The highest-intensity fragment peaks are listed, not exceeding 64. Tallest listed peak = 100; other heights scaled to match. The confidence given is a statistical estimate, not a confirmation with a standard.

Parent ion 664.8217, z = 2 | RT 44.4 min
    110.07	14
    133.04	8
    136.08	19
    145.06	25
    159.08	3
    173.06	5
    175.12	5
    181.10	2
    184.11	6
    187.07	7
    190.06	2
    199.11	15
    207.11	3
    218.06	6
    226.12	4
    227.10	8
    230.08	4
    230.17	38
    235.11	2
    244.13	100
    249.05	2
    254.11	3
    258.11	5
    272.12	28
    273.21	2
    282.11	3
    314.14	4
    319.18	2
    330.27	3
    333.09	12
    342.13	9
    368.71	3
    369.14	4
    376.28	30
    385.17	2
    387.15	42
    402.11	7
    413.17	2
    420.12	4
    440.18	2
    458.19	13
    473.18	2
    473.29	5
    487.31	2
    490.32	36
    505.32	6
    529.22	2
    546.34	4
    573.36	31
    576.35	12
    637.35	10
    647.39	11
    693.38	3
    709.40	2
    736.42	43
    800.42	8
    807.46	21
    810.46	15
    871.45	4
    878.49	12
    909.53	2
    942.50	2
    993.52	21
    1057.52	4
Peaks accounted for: 230.17 [whole tag]; 376.28 [y1]; 136.08 [imm Y]; 810.46 [y5]; 576.35 [y3]; 333.09 [b3]; 647.39 [y4]; 133.04 [a1]; 402.11 [b4-H2O]; 218.06 [b2]; 505.32 [y2]; 420.12 [b4]; 487.31 [y2-H2O]; 909.53 [y6]; 190.06 [a2]
Best hit: C(+57.02)GDSVYAAEK(+229.16)
Match probability: 99%
PTMs: carbamidomethylation on C1 and a TMT 6/10/11-plex tag on K10; Molecular formula: C53[13C]4H90N13[15N]O20S; Explained intensity: 24%; Source protein: Cysteine and glycine-rich protein 2 (CSRP2, Q16527); Residues: 122-131; Observed mass: 1327.629 Da

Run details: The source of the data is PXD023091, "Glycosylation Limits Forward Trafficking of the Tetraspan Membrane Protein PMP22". The sample was taken from Homo sapiens. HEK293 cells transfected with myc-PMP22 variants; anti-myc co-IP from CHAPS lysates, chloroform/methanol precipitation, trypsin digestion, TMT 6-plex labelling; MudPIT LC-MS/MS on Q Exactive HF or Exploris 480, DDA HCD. The sample: strain: HEK293; material: cell lysate; treatment: anti-myc co-immunoprecipitation (PMP22 bait); extract: anti-myc immunoprecipitate; method: TMT 6-plex, MudPIT LC-MS/MS. The proteins underwent trypsin digestion. Fragmentation was done with HCD.